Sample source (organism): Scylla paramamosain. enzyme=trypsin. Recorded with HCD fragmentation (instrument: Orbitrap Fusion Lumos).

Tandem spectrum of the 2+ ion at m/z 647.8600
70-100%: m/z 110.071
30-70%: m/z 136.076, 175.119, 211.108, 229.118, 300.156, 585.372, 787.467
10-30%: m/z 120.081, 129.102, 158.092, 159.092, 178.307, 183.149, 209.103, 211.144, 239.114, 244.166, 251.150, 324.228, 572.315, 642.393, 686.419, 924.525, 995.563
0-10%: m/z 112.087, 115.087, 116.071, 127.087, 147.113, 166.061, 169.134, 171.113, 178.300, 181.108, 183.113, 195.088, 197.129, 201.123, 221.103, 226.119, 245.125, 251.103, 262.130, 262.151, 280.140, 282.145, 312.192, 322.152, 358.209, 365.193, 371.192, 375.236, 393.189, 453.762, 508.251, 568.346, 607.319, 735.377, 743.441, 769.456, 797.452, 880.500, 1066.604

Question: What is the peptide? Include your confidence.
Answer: (+42.01)-SVAAHTTPLLSR - near certain, 99%

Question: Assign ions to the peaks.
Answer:
110.071: H immonium
112.087: R-17 immonium
158.092: y1-17
171.113: int VA
175.119: y1
181.108: int AH-28
183.149: int PL-28
201.123: a2
209.103: int AH
211.108: b2-18
211.144: int PL
221.103: int HT-18
229.118: b2
239.114: int HT
245.125: y2-17
262.151: y2
280.140: int AAH
282.145: b3-18
300.156: b3
312.192: int TPL
324.228: int PLL
358.209: y3-17
371.192: b4
375.236: y3
453.762: y8-18(2+)
508.251: b5
568.346: y5-17
585.372: y5
686.419: y6
769.456: y7-18
787.467: y7
924.525: y8
995.563: y9
1066.604: y10
Likely interfering peptide: LHNLEPVAGNYYPVNSR/3 at m/z 648.33, with b2 251.150, b3 365.193, y5 572.315, b5 607.319, y6 735.377